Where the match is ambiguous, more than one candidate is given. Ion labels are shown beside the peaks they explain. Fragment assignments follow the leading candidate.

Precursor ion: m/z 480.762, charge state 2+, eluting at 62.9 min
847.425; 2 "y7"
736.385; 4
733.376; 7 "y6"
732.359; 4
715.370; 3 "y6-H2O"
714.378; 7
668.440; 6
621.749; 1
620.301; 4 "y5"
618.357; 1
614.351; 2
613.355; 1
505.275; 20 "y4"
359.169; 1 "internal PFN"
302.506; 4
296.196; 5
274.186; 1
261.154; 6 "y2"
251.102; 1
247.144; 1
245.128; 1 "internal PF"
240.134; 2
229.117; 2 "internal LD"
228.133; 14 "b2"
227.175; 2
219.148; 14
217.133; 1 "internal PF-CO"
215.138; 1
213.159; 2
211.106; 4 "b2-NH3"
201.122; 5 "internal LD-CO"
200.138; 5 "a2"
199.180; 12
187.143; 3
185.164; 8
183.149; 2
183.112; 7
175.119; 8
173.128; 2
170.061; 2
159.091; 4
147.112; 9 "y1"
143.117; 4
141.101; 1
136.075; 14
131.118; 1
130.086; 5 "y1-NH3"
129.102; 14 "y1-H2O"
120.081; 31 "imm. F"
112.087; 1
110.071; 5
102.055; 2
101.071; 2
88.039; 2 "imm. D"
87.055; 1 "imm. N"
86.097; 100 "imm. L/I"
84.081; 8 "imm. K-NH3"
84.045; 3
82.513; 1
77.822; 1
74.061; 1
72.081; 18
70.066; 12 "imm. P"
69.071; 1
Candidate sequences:
1. LNLDPFNK: 99%
PTMs: none
Chemical formula: C44H69N11O13
Intensity explained: 61%
Bonds covered: 6 of 7
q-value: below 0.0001
Measured neutral mass: 959.509 Da

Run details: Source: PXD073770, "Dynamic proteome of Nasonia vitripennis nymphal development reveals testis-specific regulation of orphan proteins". The origin of the sample is Nasonia vitripennis. Digestion of the proteins employed trypsin. Data were collected on Q Exactive HF.